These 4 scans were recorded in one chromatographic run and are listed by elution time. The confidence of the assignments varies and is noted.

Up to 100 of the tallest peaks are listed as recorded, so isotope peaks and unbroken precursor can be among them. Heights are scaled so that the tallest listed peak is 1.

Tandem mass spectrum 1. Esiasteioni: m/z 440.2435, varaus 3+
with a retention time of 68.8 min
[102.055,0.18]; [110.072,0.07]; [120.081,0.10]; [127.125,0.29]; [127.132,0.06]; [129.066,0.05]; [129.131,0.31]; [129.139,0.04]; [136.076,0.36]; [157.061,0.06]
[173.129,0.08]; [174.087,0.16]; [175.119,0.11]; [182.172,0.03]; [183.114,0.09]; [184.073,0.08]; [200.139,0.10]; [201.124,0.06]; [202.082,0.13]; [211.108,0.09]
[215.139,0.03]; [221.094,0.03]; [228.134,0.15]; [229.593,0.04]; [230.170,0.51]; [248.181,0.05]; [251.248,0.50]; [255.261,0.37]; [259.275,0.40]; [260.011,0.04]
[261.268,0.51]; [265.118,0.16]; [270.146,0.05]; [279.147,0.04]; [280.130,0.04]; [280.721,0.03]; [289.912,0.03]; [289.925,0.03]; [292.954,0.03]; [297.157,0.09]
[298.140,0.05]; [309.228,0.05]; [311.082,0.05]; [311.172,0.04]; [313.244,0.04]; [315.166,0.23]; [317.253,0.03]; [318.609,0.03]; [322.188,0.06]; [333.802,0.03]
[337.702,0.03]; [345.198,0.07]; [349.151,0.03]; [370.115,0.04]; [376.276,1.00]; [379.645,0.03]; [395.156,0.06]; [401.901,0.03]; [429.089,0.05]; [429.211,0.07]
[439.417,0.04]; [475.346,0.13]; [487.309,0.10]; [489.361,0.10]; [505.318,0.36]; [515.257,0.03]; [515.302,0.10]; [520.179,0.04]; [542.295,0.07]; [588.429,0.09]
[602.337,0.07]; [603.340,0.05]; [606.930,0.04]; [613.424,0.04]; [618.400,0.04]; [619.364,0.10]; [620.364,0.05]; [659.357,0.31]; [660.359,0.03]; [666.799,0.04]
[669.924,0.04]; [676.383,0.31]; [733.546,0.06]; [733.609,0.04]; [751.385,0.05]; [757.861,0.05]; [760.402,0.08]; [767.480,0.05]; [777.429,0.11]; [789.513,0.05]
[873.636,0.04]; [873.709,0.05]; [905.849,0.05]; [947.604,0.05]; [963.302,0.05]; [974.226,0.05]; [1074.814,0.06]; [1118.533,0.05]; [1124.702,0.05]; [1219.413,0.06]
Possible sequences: {"NSLNLTGNEK(+229.16)": "99%"}
Protein: Rootletin (MGAL_10B030738, A0A8B6DTX0)
Residues the ladder does not order: N1-S2
Fragment assignments: 102.055: imm. E | 127.125: tag reporter | 127.132: tag reporter | 129.131: tag reporter | 129.139: tag reporter | 174.087: a2 | 184.073: b2-H2O | 202.082: b2 | 230.170: tag ion | 297.157: b3-H2O | 298.140: b3-NH3 | 315.166: b3 | 376.276: y1 | 429.211: b4 | 487.309: y2-H2O | 505.318: y2 | 542.295: b5 | 602.337: y3-NH3 | 603.340: y3-NH3 iso1 | 619.364: y3 | 620.364: y3 iso1 | 659.357: y4-NH3 | 660.359: y4-NH3 iso1 | 676.383: y4 | 760.402: y5-NH3 | 777.429: y5

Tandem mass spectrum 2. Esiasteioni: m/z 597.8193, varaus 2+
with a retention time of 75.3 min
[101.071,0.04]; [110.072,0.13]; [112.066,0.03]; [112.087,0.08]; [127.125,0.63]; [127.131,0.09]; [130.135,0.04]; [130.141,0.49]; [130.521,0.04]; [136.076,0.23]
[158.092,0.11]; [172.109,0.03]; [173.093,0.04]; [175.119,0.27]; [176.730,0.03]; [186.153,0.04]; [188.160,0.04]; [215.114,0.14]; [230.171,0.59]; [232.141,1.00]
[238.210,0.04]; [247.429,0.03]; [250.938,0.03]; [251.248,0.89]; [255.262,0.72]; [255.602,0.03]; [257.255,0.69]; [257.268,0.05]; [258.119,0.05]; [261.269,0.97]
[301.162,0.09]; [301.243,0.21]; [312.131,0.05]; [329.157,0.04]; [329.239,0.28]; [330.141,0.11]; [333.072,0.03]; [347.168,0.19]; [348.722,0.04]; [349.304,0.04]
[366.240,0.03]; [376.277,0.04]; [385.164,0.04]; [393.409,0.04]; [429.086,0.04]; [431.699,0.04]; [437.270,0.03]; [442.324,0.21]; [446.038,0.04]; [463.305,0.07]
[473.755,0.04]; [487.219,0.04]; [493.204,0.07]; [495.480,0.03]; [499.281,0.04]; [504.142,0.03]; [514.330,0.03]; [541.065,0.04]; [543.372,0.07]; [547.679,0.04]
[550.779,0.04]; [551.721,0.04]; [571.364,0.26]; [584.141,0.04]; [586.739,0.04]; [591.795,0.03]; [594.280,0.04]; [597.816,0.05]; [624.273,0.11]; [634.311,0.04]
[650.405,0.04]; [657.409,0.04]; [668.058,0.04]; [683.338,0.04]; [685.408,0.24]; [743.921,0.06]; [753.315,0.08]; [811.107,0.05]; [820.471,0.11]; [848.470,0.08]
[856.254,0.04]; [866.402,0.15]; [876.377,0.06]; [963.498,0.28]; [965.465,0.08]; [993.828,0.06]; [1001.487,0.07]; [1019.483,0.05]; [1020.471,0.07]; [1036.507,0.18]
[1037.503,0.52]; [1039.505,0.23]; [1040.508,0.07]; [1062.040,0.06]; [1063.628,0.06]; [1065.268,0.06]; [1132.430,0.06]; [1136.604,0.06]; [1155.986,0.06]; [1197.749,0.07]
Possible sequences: {"(+229.16)-VIENYN(+0.98)GR": "99%"}
Protein: DUF1330 domain-containing protein (MGAL_10B028716, A0A8B6EC95)
Residues the ladder does not order: none
Fragment assignments: 112.087: imm. R-NH3 | 127.125: tag reporter | 127.131: tag reporter | 130.135: tag reporter | 130.141: tag reporter | 136.076: imm. Y | 158.092: y1-NH3 | 175.119: y1 | 215.114: y2-NH3 | 230.171: tag ion | 232.141: y2 | 301.243: a1 | 329.157: y3-H2O | 329.239: b1 | 330.141: y3-NH3 | 347.168: y3 | 442.324: b2 | 493.204: y4-NH3 | 543.372: a3 | 571.364: b3 | 597.816: precursor++ | 624.273: y5 | 685.408: b4 | 753.315: y6 | 848.470: b5 | 866.402: y7 | 963.498: b6

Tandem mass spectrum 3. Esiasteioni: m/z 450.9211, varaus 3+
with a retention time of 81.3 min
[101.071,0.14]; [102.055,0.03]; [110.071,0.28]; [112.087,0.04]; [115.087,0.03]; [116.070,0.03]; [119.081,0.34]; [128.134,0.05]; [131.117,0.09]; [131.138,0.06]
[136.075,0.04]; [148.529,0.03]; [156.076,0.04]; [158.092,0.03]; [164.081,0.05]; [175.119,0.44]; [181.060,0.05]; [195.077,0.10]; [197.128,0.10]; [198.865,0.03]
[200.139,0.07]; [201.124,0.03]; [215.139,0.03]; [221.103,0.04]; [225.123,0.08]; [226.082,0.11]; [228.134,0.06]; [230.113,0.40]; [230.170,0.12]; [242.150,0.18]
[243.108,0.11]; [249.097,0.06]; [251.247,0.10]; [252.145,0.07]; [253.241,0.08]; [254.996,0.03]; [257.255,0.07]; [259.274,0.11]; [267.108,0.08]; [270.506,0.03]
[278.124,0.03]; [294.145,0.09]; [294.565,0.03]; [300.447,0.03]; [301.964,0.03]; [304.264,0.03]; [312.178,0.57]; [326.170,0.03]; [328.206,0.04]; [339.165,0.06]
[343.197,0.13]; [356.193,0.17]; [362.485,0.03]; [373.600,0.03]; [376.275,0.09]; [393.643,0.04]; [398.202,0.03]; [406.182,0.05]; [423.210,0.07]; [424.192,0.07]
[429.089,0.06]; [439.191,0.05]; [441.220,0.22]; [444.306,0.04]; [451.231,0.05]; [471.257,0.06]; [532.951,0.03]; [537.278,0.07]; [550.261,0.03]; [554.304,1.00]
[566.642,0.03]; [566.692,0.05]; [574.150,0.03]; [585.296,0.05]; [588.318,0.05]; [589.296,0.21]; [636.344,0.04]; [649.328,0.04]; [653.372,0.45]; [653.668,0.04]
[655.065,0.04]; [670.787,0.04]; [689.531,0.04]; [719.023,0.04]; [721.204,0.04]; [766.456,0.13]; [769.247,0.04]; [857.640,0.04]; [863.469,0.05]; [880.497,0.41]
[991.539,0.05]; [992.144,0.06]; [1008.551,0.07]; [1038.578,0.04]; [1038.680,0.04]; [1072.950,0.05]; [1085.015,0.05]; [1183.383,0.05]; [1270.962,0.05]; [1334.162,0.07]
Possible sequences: {"TQLQNLVLEHR": "99%"}
Residues the ladder does not order: T1-Q2
Fragment assignments: 101.071: imm. Q | 102.055: imm. E | 110.071: imm. H | 112.087: imm. R-NH3 | 128.134: tag reporter | 131.138: tag reporter | 158.092: y1-NH3 | 175.119: y1 | 200.139: internal-NL-CO | 228.134: internal-NL | 230.113: b2 | 242.150: internal-QL | 243.108: internal-QN | 249.097: internal-EH-H2O | 267.108: internal-EH | 312.178: y2 | 326.170: b3-NH3 | 343.197: b3 | 356.193: internal-LQN | 423.210: y3-H2O | 424.192: y3-NH3 | 441.220: y3 | 471.257: b4 | 537.278: y4-NH3 | 554.304: y4 | 585.296: b5 | 636.344: y5-NH3 | 653.372: y5 | 766.456: y6 | 863.469: y7-NH3 | 880.497: y7 | 991.539: y8-NH3 | 1008.551: y8

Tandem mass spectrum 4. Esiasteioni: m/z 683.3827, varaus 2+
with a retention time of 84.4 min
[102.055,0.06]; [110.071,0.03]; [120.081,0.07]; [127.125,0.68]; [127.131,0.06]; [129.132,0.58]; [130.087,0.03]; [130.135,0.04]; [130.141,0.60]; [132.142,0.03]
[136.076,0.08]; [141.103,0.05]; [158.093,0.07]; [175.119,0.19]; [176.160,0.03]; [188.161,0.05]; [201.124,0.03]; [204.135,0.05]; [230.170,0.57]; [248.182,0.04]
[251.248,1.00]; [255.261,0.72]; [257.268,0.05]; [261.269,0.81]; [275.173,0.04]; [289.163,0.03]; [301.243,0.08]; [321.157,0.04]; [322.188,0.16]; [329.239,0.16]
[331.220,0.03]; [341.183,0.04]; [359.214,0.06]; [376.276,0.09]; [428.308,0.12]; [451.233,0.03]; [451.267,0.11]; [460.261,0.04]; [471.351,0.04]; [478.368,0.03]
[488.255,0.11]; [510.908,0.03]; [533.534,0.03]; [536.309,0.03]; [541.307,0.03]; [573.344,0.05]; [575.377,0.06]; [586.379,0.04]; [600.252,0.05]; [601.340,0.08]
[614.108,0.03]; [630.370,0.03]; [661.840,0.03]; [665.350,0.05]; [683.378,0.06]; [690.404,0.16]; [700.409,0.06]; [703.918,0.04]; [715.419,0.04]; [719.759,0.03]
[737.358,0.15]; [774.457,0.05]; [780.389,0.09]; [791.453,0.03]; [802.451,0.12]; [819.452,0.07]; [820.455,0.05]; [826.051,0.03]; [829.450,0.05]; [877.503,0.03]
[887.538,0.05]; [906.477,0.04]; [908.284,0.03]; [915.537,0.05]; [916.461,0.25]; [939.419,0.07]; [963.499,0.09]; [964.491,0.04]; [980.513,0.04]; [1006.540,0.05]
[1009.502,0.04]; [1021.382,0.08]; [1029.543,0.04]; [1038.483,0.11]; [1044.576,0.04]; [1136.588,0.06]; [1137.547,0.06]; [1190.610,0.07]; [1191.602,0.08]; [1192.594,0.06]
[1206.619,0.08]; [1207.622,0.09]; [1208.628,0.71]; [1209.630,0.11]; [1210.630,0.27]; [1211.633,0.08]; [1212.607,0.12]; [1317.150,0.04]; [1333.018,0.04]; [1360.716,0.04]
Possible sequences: {"K(+229.16)LDESLEFR": "80%"}
Fragment assignments: 102.055: imm. E | 120.081: imm. F | 127.125: tag reporter | 127.131: tag reporter | 129.132: tag reporter | 130.135: tag reporter | 130.141: tag reporter | 158.093: y1-NH3 | 175.119: y1 | 230.170: tag ion | 322.188: y2 | 451.233: y3 | 471.351: b2 | 586.379: b3 | 683.378: precursor++ | 715.419: b4 | 774.457: a5 | 780.389: y6 | 802.451: b5 | 887.538: a6 | 915.537: b6 | 1044.576: b7

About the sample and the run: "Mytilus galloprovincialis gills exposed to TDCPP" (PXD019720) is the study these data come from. The sample analysed here came from Mytilus galloprovincialis. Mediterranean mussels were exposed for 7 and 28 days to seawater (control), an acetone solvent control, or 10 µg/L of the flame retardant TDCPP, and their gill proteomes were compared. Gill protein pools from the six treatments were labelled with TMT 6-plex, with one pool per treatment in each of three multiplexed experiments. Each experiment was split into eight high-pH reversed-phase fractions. Sample conditions: run type: fraction series; material: gills; mixed conditions: control, solvent control (acetone) and TDCPP 10 µg/L at 7 and 28 days; extract: high pH reversed-phase peptide fraction; fraction: fraction 2. enzyme=trypsin. Analysis was carried out on LTQ Orbitrap Elite.